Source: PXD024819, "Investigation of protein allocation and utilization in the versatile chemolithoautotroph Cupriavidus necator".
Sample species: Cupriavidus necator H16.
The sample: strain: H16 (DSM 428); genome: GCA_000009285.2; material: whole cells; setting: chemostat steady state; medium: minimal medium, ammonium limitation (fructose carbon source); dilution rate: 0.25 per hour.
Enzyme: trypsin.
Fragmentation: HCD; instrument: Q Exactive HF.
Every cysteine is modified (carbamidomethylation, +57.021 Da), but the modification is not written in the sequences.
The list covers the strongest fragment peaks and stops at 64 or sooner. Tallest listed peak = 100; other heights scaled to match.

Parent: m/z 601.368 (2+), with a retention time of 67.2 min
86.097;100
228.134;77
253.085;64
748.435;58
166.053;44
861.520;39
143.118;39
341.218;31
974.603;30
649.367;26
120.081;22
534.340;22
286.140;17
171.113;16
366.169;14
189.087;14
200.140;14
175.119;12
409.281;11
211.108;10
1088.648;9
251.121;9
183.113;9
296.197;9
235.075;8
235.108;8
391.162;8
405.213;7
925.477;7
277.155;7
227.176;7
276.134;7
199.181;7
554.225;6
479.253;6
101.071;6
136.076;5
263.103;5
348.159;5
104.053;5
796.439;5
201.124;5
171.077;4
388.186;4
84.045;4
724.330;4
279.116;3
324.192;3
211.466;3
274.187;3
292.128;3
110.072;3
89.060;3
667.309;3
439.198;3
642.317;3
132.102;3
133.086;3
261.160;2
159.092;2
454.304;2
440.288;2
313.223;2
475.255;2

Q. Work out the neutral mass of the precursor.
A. A neutral mass of 1200.721 Da follows from (m/z − 1.00728) × 2.

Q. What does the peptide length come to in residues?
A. Length: 10 residues.

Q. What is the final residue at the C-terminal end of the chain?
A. Residue: arginine (R).

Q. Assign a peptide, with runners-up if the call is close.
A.
1. INLLVDFLVR 99%

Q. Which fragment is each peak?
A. 86.097 = L/I immonium, 120.081 = F immonium, 175.119 = y1, 199.181 = internal LL-CO, 200.140 = a2, 211.108 = b2-NH3, 227.176 = internal LL, 228.134 = b2, 235.108 = internal DF-CO, 261.160 = internal FL, 263.103 = internal DF, 274.187 = y2, 313.223 = a3, 324.192 = b3-NH3, 341.218 = b3, 440.288 = internal NLLV, 454.304 = b4, 475.255 = internal LVDF, 534.340 = y4, 649.367 = y5, 748.435 = y6, 861.520 = y7, 974.603 = y8, 1088.648 = y9

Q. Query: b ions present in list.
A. b2, b3 and b4.

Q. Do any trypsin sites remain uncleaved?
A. None.

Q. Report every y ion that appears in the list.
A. y1, y2, y4, y5, y6, y7, y8 and y9.

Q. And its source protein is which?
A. SAM-dependent methyltransferase (phcB, Q0K726), residues 265 to 274.